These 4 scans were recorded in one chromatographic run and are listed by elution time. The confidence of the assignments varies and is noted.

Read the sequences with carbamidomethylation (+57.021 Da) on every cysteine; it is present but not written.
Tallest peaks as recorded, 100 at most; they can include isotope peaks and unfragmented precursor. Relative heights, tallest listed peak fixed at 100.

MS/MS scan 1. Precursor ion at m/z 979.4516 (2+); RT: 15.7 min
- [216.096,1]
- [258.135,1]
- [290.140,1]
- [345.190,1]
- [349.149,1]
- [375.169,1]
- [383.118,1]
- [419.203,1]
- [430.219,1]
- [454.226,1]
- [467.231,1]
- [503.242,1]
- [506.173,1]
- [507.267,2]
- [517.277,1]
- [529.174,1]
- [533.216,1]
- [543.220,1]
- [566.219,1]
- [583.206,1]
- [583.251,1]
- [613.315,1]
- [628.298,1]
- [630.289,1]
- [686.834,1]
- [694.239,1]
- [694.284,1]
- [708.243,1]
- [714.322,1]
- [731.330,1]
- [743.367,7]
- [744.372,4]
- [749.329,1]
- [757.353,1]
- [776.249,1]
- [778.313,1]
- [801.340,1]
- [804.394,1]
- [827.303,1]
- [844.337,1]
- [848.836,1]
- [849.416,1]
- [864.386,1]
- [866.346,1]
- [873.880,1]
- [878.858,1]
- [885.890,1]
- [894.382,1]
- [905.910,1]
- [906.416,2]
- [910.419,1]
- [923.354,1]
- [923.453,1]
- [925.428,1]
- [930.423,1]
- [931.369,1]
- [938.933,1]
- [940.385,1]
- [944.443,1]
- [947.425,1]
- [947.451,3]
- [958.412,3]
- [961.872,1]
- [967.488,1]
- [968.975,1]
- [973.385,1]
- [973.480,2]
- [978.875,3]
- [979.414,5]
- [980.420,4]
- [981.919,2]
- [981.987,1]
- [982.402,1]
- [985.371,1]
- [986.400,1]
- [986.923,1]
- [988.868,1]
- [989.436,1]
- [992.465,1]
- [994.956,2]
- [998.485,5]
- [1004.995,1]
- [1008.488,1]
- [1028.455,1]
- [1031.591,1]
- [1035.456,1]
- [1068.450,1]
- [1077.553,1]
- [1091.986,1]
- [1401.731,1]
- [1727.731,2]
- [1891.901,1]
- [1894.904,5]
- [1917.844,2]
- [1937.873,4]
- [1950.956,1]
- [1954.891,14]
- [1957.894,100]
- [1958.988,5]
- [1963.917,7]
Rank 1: FPGAEQTYTVEAM(ox)VQDR
Match confidence: probable, 90%
Fragment assignments:
y2 290.140
y4 517.277
y7 864.386
y16++ 905.910
b6 630.289
b7 731.330
b8 894.382
b7-NH3 714.322
p-CH4SO++ 947.451
p 1957.894
y16++ M+1 906.416

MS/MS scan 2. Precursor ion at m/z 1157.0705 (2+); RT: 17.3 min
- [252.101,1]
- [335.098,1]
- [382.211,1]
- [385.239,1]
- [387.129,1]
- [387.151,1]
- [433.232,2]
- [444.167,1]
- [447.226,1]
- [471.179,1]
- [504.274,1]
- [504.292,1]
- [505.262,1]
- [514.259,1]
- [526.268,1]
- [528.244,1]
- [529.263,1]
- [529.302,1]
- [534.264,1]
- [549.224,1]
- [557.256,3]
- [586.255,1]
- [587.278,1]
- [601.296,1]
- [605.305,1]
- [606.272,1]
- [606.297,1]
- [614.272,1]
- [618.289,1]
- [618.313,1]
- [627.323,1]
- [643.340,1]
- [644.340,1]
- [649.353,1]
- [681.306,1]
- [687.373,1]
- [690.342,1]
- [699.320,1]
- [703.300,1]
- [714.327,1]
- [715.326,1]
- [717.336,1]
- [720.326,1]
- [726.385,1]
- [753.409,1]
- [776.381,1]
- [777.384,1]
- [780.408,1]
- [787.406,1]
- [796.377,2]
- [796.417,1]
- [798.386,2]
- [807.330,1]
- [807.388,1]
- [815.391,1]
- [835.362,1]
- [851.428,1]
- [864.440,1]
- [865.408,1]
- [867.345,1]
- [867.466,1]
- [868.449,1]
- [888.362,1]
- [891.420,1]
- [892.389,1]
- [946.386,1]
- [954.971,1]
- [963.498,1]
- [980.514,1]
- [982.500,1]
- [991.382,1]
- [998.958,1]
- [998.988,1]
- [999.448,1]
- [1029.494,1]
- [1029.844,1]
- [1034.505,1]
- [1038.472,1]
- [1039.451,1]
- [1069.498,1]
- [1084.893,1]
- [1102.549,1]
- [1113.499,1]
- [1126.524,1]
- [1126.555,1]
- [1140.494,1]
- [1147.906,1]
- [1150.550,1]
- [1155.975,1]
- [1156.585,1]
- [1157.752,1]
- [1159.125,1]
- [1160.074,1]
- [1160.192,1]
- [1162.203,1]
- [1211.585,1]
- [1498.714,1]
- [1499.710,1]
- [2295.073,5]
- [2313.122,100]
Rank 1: VTGTGNIHSIACPALTDASNWK
Match confidence: uncertain, 60%
Fragment assignments:
y3 447.226
y4 534.264
y5 605.305
y6 720.326
y10 1102.549
b7 643.340
b8 780.408
b10 980.514
b12 1211.585
b12++ 606.297
b14++ 690.342
y6-NH3 703.300
b10-NH3 963.498
p 2313.122
b7 M+1 644.340

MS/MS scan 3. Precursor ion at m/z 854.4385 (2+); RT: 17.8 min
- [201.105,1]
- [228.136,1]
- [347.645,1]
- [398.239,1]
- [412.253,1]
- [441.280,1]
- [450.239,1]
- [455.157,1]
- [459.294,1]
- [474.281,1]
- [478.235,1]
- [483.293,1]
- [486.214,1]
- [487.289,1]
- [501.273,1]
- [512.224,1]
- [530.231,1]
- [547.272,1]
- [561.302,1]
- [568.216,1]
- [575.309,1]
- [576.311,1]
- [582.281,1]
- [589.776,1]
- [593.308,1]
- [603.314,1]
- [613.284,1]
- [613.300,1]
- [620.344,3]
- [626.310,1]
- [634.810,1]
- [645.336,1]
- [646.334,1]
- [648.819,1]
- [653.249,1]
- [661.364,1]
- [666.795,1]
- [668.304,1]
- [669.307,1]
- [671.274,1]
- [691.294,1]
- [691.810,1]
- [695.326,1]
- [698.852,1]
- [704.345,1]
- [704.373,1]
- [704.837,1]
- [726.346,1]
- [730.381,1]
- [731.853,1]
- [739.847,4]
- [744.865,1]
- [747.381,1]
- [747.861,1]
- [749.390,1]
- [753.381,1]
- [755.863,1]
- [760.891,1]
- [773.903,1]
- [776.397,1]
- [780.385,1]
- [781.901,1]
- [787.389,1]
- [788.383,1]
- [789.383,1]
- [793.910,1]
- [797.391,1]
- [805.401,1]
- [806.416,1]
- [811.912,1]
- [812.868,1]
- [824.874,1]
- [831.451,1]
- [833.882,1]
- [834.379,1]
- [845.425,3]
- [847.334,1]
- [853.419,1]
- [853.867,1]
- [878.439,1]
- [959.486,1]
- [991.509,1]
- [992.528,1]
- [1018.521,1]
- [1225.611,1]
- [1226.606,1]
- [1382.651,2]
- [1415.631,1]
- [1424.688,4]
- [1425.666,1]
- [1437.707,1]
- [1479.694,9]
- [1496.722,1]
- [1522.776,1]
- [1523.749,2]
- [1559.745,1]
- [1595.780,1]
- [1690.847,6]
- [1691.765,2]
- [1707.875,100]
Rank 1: ALVQAHEELNEWIR
Match confidence: probable, 90%
Fragment assignments:
y3 474.281
y4 603.314
y7 959.486
y9 1225.611
y9++ 613.300
y10++ 648.819
y11 1424.688
y12 1523.749
b4 412.253
b5 483.293
b6 620.344
b7 749.390
b8 878.439
b9 991.509
y12-H2O++ 753.381
p-H2O++ 845.425
p 1707.875
y9 M+1 1226.606

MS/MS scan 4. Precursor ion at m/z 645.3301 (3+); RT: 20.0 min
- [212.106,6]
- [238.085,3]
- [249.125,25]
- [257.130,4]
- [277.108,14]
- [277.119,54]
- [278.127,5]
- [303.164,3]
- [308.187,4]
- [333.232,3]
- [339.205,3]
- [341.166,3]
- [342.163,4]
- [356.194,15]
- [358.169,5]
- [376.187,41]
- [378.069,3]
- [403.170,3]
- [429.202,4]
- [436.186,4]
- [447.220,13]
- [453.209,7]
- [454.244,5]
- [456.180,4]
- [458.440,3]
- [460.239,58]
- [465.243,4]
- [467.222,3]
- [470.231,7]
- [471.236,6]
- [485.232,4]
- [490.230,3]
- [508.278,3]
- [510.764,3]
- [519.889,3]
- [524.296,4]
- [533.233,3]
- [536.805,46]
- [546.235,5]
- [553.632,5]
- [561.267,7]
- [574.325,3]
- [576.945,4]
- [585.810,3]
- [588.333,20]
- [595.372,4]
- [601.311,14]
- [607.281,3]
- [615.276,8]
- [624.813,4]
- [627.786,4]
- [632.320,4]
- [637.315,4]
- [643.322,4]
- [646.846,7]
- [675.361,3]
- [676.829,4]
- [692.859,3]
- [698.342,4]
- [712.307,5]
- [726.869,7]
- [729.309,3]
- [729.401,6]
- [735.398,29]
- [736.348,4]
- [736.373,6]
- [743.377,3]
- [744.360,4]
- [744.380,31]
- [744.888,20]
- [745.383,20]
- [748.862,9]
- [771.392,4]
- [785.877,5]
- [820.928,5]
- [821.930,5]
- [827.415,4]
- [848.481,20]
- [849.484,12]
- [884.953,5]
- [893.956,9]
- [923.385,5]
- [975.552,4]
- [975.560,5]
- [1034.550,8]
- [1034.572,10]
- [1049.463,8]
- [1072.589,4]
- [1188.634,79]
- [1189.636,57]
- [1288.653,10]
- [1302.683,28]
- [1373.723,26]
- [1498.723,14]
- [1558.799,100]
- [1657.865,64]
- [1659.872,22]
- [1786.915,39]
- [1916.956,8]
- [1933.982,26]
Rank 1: FEVANANPGWLFKPSEK
Match confidence: secure, 99%
Fragment assignments:
y4 460.239
y5 588.333
y6 735.398
y7 848.481
y8 1034.572
y10 1188.634
y11 1302.683
y12 1373.723
y13++ 744.380
y14 1558.799
y15 1657.865
y16 1786.915
y16++ 893.956
b2 277.119
b3 376.187
b4 447.220
b5 561.267
y10-H2O++ 585.810
y11-NH3++ 643.322
y14-NH3++ 771.392
y16-H2O++ 884.953
b3-H2O 358.169
b6-NH3 615.276
b7-NH3 729.309
b15-H2O++ 820.928
a2 249.125
p 1933.982
internal VANA 356.194
internal PGWL 454.244
internal PGWLF 601.311
y13++ M+1 744.888
y7 M+1 849.484
y10 M+1 1189.636

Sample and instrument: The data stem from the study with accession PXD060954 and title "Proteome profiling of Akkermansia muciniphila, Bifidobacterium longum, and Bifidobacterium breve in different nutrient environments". The sample originates from Akkermansia muciniphila ATCC BAA-835. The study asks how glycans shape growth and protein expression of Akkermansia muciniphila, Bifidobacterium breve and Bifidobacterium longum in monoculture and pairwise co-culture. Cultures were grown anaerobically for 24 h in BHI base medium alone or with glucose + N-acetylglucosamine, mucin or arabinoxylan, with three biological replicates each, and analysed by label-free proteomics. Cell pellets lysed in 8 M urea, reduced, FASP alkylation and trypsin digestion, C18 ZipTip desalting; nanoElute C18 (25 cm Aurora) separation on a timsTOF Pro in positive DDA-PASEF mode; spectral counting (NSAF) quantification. Experimental condition: strain: ATCC BAA-835; treatment: monoculture; medium: BHI base medium; material: cell pellet; time: 24 h. Digestion: trypsin. The measurements were made on timsTOF Pro.